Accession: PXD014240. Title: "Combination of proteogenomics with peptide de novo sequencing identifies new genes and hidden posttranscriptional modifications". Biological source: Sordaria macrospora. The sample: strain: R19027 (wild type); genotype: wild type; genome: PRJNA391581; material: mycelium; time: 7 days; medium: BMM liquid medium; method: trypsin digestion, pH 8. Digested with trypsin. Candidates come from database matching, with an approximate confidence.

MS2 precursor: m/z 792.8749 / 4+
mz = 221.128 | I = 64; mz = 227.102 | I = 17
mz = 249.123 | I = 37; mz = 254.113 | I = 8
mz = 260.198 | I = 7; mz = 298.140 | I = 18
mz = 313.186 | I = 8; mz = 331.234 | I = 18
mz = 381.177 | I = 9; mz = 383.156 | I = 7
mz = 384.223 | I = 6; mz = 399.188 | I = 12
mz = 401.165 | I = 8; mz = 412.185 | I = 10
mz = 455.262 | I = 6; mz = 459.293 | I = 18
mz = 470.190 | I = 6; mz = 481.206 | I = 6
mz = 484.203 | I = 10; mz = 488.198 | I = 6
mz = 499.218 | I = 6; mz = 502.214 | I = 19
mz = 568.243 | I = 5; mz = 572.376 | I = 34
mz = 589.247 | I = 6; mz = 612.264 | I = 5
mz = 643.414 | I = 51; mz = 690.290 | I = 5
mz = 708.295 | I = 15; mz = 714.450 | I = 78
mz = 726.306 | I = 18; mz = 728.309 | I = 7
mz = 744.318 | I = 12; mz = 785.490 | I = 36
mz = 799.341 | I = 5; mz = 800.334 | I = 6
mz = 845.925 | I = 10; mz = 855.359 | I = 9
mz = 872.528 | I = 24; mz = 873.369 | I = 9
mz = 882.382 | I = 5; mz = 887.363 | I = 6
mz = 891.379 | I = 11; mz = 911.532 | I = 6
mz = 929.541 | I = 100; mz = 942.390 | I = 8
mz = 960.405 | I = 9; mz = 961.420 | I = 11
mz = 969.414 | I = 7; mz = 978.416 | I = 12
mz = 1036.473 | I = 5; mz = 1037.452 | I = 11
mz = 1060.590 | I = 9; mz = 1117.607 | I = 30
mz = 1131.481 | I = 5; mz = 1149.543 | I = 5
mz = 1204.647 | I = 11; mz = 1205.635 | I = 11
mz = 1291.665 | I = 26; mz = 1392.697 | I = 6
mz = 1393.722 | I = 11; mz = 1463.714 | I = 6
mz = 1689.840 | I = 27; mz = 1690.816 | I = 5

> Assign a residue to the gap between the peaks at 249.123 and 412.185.
The residue mass of tyrosine (Y) is 163.063, which matches the gap of 163.062.

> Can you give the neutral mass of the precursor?
Applying (m/z − 1.00728) × 4 yields 3167.470 Da.

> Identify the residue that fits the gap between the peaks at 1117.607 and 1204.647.
The separation is 87.040, consistent with serine (S) at residue mass 87.032.

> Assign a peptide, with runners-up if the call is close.
TFYSSSAFSPSSETPEATSSGMGSAAALQALK (prob. 0.99)

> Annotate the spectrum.
a2 at 221.128, int(PE) at 227.102, b2 at 249.123, y2 at 260.198, int(PEA) at 298.140, int(ALQ) at 313.186, y3 at 331.234, int(AALQ) at 384.223, int(TPEA) at 399.188, int(PSSE) at 401.165, b3 at 412.185, y4 at 459.293, b4-H2O at 481.206, b4 at 499.218, int(PSSET) at 502.214, b5-H2O at 568.243, y5 at 572.376, y6 at 643.414, y7 at 714.450, b7-H2O at 726.306, b7 at 744.318, y8 at 785.490, y9 at 872.528, b8-H2O at 873.369, b8 at 891.379, y10-H2O at 911.532, y10 at 929.541, b9-H2O at 960.405, b9 at 978.416, y11 at 1060.590, y12 at 1117.607, y13 at 1204.647, y14 at 1291.665, y15 at 1392.697, y18 at 1689.840